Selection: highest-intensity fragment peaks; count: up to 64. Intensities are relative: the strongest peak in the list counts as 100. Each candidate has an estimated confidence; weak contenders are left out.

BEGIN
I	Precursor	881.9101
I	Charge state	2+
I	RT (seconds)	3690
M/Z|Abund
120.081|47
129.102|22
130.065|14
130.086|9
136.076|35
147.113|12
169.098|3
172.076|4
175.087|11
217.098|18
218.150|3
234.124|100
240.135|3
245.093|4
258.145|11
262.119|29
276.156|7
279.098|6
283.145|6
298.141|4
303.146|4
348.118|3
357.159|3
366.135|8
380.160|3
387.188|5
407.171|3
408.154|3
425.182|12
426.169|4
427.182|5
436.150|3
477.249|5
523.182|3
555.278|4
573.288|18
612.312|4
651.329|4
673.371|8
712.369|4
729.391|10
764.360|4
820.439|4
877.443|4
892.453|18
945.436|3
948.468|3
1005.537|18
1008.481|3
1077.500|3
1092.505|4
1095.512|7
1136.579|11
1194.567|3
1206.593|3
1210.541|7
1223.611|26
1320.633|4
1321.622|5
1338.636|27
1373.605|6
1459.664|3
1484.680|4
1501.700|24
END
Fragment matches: y1 (147.113) | y2 (276.156) | y5 (573.288) | y6 (729.391) | y7 (892.453) | y8 (1005.537) | y9 (1136.579) | y10 (1223.611) | y10++ (612.312) | y11 (1338.636) | y12 (1501.700) | b2 (262.119) | b3 (425.182) | y1-H2O (129.102) | y1-NH3 (130.086) | y2-H2O (258.145) | y3-H2O (387.188) | y5-H2O (555.278) | y6-NH3 (712.369) | y10-NH3 (1206.593) | y11-H2O (1320.633) | y11-NH3 (1321.622) | y12-NH3 (1484.680) | b2-NH3 (245.093) | b3-H2O (407.171) | b3-NH3 (408.154) | b4-NH3 (523.182) | a2 (234.124) | int. PA (169.098) | int. YD (279.098) | int. PAE (298.141) | int. FYD (426.169) | int. PAEE (427.182) | F immonium (120.081) | Y immonium (136.076)
Best match: NFYDSMLYRPAEEK (prob. 99%)
Mass error: +1.4 ppm
Matched intensity: 76%
Source protein: Outer membrane protein assembly factor BamA (TDE_2601, Q73JH4)
Location: 583-596
Taxon: Treponema denticola
Order taken from the database: N1-F2, P10-E12

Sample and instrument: Origin (species): Treponema denticola ATCC 35405. Sample details: strain: ATCC 35405. Proteins were proteolysed with trypsin. Mass spectrometer Q Exactive, fragmentation HCD.